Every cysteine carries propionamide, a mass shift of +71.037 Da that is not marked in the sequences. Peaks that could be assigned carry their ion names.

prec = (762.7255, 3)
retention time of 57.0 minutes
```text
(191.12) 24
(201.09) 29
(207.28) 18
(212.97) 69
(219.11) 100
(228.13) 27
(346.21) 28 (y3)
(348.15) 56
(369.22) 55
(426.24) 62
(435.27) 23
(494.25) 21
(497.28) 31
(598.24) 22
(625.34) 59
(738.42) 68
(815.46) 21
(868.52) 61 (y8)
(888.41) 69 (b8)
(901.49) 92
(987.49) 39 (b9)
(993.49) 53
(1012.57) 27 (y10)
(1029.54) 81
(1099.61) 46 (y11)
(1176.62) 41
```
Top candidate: VLVM(ox)DEGQVAESGSPAQLLAQK [high, 90%]
Mods: oxidation on M4 | Formula: C97H164N26O35S | Calculated monoisotopic mass: 2285.1573 Da | Cleavages seen: 6 of 21 | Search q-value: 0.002 | Protein: ATP-binding cassette sub-family C member 6 (ABCC6, G5E626) | Residues: 1470-1491 | Protein's organism: Bos taurus | Neutral mass: 2285.155 Da | Residues the ladder does not order: V1-Q8, A10-E11, G13-S14, P15-L19, A20-K22
Another precursor seems to contribute: FAEFQYLQAGPPR (2+, m/z 762.39): b2 219.11, b3 348.15, y3 369.22, y4 426.24, y6 625.34, y7 738.42, y8 901.49, y9 1029.54, y10 1176.62

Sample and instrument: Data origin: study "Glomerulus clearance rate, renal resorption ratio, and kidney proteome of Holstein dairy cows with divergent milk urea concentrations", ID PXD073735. Origin (species): Bos taurus. Recorded for this sample: strain: German Holstein; material: kidney cortex and medulla; medium: total mixed ration, 15% crude protein. The peptides come from proteins digested with trypsin. Mass spectrometer: Q Exactive HF.